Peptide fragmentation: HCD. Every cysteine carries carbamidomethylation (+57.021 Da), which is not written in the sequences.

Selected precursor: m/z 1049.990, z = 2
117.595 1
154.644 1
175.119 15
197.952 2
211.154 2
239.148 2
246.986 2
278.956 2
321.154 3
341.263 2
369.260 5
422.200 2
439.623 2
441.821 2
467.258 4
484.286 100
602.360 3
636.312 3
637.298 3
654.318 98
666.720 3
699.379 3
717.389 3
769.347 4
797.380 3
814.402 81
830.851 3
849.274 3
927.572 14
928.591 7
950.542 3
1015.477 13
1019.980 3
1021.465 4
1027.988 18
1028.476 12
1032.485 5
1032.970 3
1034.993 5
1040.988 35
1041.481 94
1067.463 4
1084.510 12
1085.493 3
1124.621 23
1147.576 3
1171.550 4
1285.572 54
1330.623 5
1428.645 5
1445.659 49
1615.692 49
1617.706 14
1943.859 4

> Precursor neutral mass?
2097.965 Da, from (m/z − 1.00728) × 2.

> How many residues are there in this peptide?
18 amino acid residues.

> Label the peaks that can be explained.
175.119: y1; 239.148: b2-NH3; 321.154: y2-NH3; 341.263: a3; 369.260: b3; 422.200: y3-NH3; 467.258: b4-NH3; 484.286: b4; 636.312: y5-H2O; 637.298: y5-NH3; 654.318: y5; 699.379: b6; 769.347: y6; 797.380: b7-NH3; 814.402: b7; 1015.477: b9; 1040.988: precursor-H2O^2; 1041.481: precursor-NH3^2; 1067.463: y9-NH3; 1084.510: y9; 1285.572: y11; 1330.623: b12; 1428.645: b13-NH3; 1445.659: b13; 1615.692: y14

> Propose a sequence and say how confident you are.
RVLDTNDNSPAFDQSTYR [99%]

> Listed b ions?
b3, b4, b6, b7, b9, b12 and b13.